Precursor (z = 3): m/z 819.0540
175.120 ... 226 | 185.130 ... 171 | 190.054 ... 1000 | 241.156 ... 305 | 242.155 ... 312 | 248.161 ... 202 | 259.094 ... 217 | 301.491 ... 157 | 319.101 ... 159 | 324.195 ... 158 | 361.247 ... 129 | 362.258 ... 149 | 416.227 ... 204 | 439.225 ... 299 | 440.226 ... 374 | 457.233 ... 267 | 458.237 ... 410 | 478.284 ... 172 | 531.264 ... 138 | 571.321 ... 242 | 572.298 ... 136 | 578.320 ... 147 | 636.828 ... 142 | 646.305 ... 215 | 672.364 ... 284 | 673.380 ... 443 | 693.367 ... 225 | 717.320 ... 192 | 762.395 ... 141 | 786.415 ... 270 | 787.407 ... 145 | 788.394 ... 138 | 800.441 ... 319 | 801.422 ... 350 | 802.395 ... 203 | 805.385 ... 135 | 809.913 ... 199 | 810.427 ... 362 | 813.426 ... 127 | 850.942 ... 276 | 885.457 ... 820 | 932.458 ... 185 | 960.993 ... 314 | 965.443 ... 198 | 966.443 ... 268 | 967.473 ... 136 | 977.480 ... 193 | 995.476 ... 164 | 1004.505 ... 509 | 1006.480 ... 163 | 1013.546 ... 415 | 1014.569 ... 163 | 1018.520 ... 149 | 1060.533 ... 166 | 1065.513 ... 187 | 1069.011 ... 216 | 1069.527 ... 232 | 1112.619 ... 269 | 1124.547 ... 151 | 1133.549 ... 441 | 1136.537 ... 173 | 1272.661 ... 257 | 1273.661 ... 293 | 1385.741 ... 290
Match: (+42.01)-M(+15.99)EESGYESVLC(+57.02)VKPDVHVYR 0.99
Mods: acetylation on the N-terminus, oxidation on M1 and carbamidomethylation on C11 | Formula: C106H163N27O36S2 | Mass error: +8.4 ppm | Explained intensity: 45% | Bonds covered: 15 of 19 | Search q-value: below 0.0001 | Protein: Adaptin ear-binding coat-associated protein 2 (NECAP2, Q9NVZ3) | Location: 1-20 | Organism: Homo sapiens
Peak labels: y(1) at 175.120; b(1) at 190.054; internal EE at 259.094; b(2) at 319.101; y(10)++ at 636.828; y(5) at 673.380; y(11)++ at 693.367; y(13)++ at 786.415; y(6) at 788.394; y(14)++ at 850.942; y(7) at 885.457; y(15)++ at 932.458; y(16)++ at 960.993; y(17)++ at 1004.505; y(8) at 1013.546; y(18)++ at 1069.011; y(9) at 1112.619; y(19)-H2O++ at 1124.547; y(19)++ at 1133.549; y(10) at 1272.661; y(10) iso1 at 1273.661; y(11) at 1385.741

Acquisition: The biological source of the sample is Homo sapiens. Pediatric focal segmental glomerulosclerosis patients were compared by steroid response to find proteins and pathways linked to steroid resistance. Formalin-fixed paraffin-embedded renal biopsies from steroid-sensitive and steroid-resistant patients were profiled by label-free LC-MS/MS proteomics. Sample details: material: kidney biopsy, formalin-fixed paraffin-embedded; clinical group: focal segmental glomerulosclerosis (children). The protein sample was treated with trypsin for digestion. Instrument: Q Exactive HF; fragmentation: HCD.